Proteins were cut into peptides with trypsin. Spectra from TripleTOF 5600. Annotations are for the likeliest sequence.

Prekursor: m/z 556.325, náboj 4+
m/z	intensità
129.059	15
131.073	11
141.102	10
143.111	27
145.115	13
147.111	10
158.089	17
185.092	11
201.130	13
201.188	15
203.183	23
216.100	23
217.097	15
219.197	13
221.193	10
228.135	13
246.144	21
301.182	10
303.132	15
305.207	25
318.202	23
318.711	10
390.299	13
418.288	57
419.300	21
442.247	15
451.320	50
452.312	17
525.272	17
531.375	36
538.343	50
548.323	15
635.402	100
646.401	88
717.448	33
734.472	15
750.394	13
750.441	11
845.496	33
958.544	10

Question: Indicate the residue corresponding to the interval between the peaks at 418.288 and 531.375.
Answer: The two peaks differ by 113.087; this matches leucine or isoleucine (L/I), residue mass 113.084.

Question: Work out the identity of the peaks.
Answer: y1 +K(+304.21) = 451.32 | y2 +S = 538.34 | y3 +P = 635.40 | y3^2+ = 318.20 | y4 +D = 750.44 | b1 +(+304.21)-L = 418.29 | b2 +L = 531.38 | b3 +D = 646.40 | b4 +A = 717.45 | b5 +Q = 845.50 | a1 = 390.30 | PS internal = 185.09 | GGI internal = 228.14

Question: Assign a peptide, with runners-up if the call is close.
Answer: (+304.21)-LLDAQLSTGGIVDPSK(+304.21), probability 99%